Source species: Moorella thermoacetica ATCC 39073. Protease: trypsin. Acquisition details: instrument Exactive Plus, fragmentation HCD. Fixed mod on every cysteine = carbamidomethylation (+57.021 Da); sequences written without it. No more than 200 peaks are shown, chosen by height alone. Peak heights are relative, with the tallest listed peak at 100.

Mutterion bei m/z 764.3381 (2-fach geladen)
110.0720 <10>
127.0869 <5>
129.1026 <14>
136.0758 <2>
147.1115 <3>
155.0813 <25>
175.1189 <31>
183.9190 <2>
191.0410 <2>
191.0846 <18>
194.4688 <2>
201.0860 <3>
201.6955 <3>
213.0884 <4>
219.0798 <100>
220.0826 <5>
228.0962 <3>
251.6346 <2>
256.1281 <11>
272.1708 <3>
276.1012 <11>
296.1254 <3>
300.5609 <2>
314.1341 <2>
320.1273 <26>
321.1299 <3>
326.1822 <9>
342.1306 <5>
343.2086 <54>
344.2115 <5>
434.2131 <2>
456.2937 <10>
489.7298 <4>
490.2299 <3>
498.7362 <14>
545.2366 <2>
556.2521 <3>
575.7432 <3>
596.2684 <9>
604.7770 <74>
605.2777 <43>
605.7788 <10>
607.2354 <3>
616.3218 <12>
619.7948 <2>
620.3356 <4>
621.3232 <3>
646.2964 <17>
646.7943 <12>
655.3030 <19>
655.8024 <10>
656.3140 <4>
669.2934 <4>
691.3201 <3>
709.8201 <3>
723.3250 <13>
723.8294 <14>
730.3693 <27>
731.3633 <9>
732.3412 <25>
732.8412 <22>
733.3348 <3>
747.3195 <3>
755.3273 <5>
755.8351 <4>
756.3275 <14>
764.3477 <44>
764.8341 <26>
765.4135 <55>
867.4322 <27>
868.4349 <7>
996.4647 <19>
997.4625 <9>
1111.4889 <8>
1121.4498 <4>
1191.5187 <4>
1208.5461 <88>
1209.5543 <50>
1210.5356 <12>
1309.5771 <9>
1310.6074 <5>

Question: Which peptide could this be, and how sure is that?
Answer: M[Oxidation]ATPDEHNCLPAR (very high)

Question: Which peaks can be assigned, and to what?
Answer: 175.1189: y1, 343.2086: y3, 456.2937: y4, 616.3218: y5, 730.3693: y6, 867.4322: y7, 434.2131: y7++, 996.4647: y8, 498.7362: y8++, 1111.4889: y9, 556.2521: y9++, 1208.5461: y10, 604.7770: y10++, 1309.5771: y11, 655.3030: y11++, 219.0798: b2, 320.1273: b3, 326.1822: y3-NH3, 489.7298: y8-H2O++, 1191.5187: y10-NH3, 596.2684: y10-NH3++, 646.2964: y11-H2O++, 155.0813: b2-CH4SO, 256.1281: b3-CH4SO, 191.0846: a2, 732.3412: p-CH4SO++, 755.3273: p-H2O++, 213.0884: int. PD, 296.1254: int. TPD-H2O, 314.1341: int. TPD, 342.1306: int. PDE, 110.0720: imm H, 220.0826: b2 13C, 321.1299: b3 13C, 344.2115: y3 13C, 490.2299: y8-H2O++ 13C, 605.2777: y10++ 13C, 605.7788: y10++ 13C2, 646.7943: y11-H2O++ 13C, 655.8024: y11++ 13C, 732.8412: p-CH4SO++ 13C, 755.8351: p-H2O++ 13C, 868.4349: y7 13C, 997.4625: y8 13C, 1209.5543: y10 13C

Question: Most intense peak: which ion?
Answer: Identity of m/z 219.0798: b2 - the first 2 residues (MA), charge 1+.

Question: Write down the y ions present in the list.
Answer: y1, y3, y4, y5, y6, y7, y8, y9, y10 and y11.

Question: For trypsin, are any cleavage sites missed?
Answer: Count: 0.